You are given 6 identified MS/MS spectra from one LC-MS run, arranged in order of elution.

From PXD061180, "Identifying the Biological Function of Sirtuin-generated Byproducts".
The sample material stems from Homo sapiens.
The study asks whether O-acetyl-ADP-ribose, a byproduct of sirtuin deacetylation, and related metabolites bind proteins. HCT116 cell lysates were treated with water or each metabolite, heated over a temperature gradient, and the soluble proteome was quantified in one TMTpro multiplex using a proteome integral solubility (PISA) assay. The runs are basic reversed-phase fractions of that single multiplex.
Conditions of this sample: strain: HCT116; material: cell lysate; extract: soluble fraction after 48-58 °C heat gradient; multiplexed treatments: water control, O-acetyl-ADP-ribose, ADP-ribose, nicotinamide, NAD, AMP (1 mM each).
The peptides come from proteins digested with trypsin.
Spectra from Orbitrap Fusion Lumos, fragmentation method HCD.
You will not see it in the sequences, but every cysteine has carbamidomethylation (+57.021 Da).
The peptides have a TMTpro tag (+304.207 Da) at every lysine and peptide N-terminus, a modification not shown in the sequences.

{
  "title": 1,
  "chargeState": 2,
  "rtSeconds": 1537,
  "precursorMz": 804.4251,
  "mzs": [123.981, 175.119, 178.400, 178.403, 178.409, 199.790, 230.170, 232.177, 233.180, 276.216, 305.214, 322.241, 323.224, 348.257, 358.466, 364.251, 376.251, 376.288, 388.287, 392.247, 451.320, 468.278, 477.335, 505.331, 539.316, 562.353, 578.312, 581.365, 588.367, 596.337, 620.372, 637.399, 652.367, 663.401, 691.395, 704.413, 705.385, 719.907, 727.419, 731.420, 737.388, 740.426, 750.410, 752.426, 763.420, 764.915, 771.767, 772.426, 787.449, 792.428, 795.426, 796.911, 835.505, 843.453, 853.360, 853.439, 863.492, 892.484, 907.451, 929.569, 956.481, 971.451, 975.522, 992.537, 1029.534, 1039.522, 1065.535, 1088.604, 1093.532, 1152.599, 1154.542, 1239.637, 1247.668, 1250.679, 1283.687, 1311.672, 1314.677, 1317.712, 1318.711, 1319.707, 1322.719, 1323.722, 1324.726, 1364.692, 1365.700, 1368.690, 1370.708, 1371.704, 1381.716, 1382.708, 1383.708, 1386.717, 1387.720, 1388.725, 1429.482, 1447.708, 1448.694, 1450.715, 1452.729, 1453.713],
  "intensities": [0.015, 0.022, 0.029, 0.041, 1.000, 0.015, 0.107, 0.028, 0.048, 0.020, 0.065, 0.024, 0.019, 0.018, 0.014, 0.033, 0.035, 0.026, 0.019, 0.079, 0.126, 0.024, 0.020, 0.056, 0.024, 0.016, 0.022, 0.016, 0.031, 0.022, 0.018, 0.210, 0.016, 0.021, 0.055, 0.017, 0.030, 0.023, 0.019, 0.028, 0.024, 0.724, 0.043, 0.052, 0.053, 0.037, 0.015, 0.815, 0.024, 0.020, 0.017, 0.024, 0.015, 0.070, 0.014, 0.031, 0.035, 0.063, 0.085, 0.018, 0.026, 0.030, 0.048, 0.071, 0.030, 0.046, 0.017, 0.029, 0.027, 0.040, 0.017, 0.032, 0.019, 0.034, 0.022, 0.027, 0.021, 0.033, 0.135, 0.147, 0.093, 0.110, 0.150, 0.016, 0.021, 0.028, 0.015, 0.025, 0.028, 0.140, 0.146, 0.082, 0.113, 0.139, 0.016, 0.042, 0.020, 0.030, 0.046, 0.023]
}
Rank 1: SLM[Oxidation]GM[Oxidation]DWK
Assignment confidence: highly likely, 90%
Calculated mass: 1606.8344 Da
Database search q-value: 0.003
Taxon: Homo sapiens
Ion assignments: 451.320 -> y1, 637.399 -> y2, 752.426 -> y3, 956.481 -> y5, 392.247 -> b1, 505.331 -> b2, 652.367 -> b3, 971.451 -> b6, 620.372 -> y2-NH3, 892.484 -> y5-CH4SO, 1039.522 -> y6-CH4SO, 1152.599 -> y7-CH4SO, 588.367 -> b3-CH4SO, 792.428 -> b5-CH4SO, 907.451 -> b6-CH4SO, 1093.532 -> b7-CH4SO, 364.251 -> a1, 477.335 -> a2, 772.426 -> prec-CH4SO 2+, 795.426 -> prec-H2O 2+, 305.214 -> whole tag

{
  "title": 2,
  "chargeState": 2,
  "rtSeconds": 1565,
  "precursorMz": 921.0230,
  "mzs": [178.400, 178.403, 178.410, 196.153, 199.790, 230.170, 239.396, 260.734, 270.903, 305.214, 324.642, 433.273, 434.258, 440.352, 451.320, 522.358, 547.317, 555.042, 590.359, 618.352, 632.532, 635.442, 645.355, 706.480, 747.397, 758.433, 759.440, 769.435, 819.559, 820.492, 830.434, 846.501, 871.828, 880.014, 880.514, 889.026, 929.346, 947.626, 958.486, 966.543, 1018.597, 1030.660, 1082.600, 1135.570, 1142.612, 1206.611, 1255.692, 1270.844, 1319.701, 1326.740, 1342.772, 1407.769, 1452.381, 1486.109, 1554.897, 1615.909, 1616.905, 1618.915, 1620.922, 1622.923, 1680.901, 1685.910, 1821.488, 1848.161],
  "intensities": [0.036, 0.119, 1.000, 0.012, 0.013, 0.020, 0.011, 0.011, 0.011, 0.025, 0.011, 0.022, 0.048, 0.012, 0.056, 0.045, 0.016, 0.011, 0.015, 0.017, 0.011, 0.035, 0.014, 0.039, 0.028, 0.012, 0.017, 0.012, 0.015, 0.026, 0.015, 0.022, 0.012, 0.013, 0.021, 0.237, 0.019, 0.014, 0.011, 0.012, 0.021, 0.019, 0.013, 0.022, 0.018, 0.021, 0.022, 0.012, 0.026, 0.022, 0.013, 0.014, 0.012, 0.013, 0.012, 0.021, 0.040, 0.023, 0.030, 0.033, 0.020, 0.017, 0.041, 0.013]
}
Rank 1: QNAEM[Oxidation]QLAIAK
Assignment confidence: highly likely, 90%
Calculated mass: 1840.0374 Da
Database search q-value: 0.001
Taxon: Homo sapiens
Ion assignments: 451.320 -> y1, 522.358 -> y2, 635.442 -> y3, 706.480 -> y4, 819.559 -> y5, 947.626 -> y6, 433.273 -> b1, 547.317 -> b2, 618.352 -> b3, 747.397 -> b4, 1135.570 -> b7, 1206.611 -> b8, 1319.701 -> b9, 1030.660 -> y7-CH4SO, 830.434 -> b5-CH4SO, 958.486 -> b6-CH4SO, 1142.612 -> b8-CH4SO, 1255.692 -> b9-CH4SO, 1326.740 -> b10-CH4SO, 590.359 -> a3, 889.026 -> prec-CH4SO 2+, 305.214 -> whole tag

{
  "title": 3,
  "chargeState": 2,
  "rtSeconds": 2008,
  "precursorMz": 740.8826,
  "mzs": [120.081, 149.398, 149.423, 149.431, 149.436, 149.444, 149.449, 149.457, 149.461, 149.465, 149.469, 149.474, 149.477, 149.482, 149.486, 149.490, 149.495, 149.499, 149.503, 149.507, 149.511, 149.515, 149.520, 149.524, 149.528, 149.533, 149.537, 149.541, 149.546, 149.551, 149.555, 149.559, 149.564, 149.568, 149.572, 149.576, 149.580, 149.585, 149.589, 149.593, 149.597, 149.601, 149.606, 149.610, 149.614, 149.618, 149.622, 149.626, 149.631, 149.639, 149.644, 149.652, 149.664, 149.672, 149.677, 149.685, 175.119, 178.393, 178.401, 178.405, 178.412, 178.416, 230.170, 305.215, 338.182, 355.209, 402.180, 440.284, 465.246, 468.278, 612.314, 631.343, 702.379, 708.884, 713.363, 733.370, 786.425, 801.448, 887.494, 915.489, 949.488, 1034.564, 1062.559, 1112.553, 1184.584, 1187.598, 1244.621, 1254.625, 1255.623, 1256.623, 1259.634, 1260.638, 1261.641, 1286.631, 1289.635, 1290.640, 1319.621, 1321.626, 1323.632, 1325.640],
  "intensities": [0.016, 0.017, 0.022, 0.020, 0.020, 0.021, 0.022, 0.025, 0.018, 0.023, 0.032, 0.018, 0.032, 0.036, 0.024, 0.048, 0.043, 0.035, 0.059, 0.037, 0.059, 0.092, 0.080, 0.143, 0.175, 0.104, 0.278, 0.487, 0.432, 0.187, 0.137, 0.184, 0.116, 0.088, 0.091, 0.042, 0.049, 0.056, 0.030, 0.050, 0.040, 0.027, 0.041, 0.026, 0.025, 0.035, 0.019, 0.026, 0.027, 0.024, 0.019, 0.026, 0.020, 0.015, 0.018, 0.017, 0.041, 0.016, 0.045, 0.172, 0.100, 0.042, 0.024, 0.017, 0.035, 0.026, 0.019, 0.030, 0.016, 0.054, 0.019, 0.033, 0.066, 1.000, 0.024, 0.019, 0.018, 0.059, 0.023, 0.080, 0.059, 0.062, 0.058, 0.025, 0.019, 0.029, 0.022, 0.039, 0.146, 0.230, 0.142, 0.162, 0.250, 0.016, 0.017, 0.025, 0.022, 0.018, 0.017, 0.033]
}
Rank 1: YYAVNFPM[Oxidation]R
Assignment confidence: highly likely, 90%
Calculated mass: 1479.7505 Da
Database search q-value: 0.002
Taxon: Homo sapiens
Ion assignments: 175.119 -> y1, 468.278 -> b1, 631.343 -> b2, 702.379 -> b3, 801.448 -> b4, 915.489 -> b5, 1062.559 -> b6, 355.209 -> y3-CH4SO, 402.180 -> y3-NH3, 786.425 -> y7-CH4SO, 949.488 -> y8-CH4SO, 440.284 -> a1, 887.494 -> a5, 1034.564 -> a6, 708.884 -> prec-CH4SO 2+, 120.081 -> imm F, 305.215 -> whole tag

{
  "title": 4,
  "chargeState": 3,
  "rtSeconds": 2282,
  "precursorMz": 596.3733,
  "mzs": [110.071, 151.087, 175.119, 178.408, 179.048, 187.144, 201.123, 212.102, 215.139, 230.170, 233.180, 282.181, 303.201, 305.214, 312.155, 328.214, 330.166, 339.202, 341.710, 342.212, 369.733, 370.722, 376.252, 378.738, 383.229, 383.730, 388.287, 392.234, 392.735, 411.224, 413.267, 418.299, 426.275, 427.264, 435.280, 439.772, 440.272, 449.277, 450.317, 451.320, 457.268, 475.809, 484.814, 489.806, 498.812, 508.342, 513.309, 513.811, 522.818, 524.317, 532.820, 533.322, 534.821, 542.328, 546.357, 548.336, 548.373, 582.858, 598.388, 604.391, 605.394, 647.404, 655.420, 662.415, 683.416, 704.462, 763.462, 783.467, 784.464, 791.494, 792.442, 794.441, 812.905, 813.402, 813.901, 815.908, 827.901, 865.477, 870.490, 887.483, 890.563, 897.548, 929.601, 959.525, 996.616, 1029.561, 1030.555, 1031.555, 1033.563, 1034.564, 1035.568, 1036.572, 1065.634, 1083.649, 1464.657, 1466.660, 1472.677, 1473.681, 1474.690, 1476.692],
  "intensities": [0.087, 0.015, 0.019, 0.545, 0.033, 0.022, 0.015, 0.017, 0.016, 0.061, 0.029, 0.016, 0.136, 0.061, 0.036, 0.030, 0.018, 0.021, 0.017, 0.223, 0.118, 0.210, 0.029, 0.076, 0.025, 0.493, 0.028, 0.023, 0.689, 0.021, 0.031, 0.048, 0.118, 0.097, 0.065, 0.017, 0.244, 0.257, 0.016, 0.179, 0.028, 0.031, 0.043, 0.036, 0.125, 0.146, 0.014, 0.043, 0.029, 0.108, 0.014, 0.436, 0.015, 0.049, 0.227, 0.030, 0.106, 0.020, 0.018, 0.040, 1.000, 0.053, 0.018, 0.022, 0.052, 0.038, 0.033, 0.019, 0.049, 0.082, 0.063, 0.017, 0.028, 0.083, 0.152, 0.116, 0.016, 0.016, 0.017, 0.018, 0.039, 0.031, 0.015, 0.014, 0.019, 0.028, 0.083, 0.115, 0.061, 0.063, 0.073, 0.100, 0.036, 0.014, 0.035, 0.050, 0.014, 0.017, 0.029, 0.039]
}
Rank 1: LQHTLVSVPGK
Assignment confidence: almost certain, 99%
Calculated mass: 1786.0962 Da
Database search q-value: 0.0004
Taxon: Homo sapiens
Ion assignments: 451.320 -> y1, 508.342 -> y2, 605.394 -> y3, 303.201 -> y3 2+, 704.462 -> y4, 791.494 -> y5, 890.563 -> y6, 418.299 -> b1, 546.357 -> b2, 683.416 -> b3, 342.212 -> b3 2+, 784.464 -> b4, 392.735 -> b4 2+, 897.548 -> b5, 449.277 -> b5 2+, 996.616 -> b6, 498.812 -> b6 2+, 1083.649 -> b7, 542.328 -> b7 2+, 383.730 -> b4-H2O 2+, 440.272 -> b5-H2O 2+, 489.806 -> b6-H2O 2+, 1065.634 -> b7-H2O, 533.322 -> b7-H2O 2+, 582.858 -> b8-H2O 2+, 655.420 -> a3, 187.144 -> internal TL-CO, 215.139 -> internal TL, 383.229 -> internal VSVP, 110.071 -> imm H, 305.214 -> whole tag

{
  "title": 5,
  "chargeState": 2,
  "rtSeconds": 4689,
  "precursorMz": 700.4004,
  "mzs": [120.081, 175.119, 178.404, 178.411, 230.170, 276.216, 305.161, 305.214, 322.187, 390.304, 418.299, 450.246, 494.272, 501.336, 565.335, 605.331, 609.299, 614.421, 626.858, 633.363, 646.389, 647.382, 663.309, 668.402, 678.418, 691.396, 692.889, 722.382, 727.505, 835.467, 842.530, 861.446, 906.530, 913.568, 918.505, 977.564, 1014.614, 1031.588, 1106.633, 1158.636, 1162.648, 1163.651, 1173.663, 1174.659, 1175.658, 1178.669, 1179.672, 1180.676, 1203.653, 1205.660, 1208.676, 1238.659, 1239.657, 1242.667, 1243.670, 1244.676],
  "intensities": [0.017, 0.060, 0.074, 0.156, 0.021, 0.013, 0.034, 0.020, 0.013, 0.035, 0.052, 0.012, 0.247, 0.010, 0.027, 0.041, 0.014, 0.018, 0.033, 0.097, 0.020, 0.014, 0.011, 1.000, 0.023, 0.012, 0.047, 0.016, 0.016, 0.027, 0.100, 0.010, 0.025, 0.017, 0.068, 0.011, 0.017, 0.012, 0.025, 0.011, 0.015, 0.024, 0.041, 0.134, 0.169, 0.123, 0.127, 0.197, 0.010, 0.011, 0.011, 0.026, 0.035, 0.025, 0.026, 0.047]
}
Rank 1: LM[Oxidation]LLDATFR
Assignment confidence: almost certain, 99%
Calculated mass: 1398.7866 Da
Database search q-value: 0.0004
Taxon: Homo sapiens
Ion assignments: 175.119 -> y1, 322.187 -> y2, 494.272 -> y4, 609.299 -> y5, 722.382 -> y6, 835.467 -> y7, 418.299 -> b1, 565.335 -> b2, 678.418 -> b3, 906.530 -> b5, 977.564 -> b6, 305.161 -> y2-NH3, 918.505 -> y8-CH4SO, 501.336 -> b2-CH4SO, 614.421 -> b3-CH4SO, 727.505 -> b4-CH4SO, 842.530 -> b5-CH4SO, 913.568 -> b6-CH4SO, 1014.614 -> b7-CH4SO, 390.304 -> a1, 668.402 -> prec-CH4SO 2+, 691.396 -> prec-H2O 2+, 120.081 -> imm F, 305.214 -> whole tag

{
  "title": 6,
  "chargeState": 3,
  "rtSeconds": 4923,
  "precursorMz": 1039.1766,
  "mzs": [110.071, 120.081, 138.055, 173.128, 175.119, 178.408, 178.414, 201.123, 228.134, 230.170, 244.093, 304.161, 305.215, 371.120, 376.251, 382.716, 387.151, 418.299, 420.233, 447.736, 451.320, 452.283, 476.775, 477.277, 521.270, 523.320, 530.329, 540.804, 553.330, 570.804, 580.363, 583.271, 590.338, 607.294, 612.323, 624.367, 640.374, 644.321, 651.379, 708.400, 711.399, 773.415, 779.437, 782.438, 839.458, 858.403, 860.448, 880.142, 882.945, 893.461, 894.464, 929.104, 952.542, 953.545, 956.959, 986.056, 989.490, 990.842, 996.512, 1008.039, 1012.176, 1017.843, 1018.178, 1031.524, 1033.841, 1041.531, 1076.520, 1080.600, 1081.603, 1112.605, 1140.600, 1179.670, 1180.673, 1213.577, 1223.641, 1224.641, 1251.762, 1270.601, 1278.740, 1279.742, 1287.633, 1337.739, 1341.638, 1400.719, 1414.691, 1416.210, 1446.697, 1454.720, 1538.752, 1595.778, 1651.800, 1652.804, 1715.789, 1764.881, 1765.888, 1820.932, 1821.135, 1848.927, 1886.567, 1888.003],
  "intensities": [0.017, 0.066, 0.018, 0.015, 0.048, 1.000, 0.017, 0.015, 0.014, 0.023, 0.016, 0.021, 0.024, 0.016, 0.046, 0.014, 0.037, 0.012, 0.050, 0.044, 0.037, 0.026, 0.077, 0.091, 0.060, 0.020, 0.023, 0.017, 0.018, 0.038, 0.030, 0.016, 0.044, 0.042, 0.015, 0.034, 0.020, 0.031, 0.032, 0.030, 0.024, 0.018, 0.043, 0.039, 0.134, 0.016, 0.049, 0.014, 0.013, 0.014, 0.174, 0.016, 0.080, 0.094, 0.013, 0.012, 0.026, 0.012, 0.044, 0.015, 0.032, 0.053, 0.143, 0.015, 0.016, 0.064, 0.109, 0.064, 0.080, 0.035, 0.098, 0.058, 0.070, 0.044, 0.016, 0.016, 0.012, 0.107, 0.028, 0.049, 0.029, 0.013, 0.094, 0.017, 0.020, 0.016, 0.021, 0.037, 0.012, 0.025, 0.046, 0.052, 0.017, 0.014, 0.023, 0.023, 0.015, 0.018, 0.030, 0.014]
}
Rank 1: AFGAGADFVM[Oxidation]LGGM[Oxidation]LAGHSESGGELIER
Assignment confidence: almost certain, 99%
Calculated mass: 3114.5075 Da
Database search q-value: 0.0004
Taxon: Homo sapiens
Ion assignments: 175.119 -> y1, 304.161 -> y2, 530.329 -> y4, 773.415 -> y7, 860.448 -> y8, 989.490 -> y9, 1076.520 -> y10, 1213.577 -> y11, 607.294 -> y11 2+, 1270.601 -> y12, 1341.638 -> y13, 1454.720 -> y14, 1715.789 -> y17, 858.403 -> y17 2+, 376.251 -> b1, 523.320 -> b2, 651.379 -> b4, 708.400 -> b5, 779.437 -> b6, 894.464 -> b7, 1041.531 -> b8, 1140.600 -> b9, 1287.633 -> b10, 1400.719 -> b11, 1651.800 -> y17-CH4SO, 1764.881 -> y18-CH4SO, 1223.641 -> b10-CH4SO, 1112.605 -> a9, 1017.843 -> prec-CH4SO 3+, 228.134 -> internal LGG, 244.093 -> internal GAD, 110.071 -> imm H, 120.081 -> imm F, 305.215 -> whole tag, 1018.178 -> prec-CH4SO 3+ M+1, 1224.641 -> b10-CH4SO M+1, 1652.804 -> y17-CH4SO M+1, 1765.888 -> y18-CH4SO M+1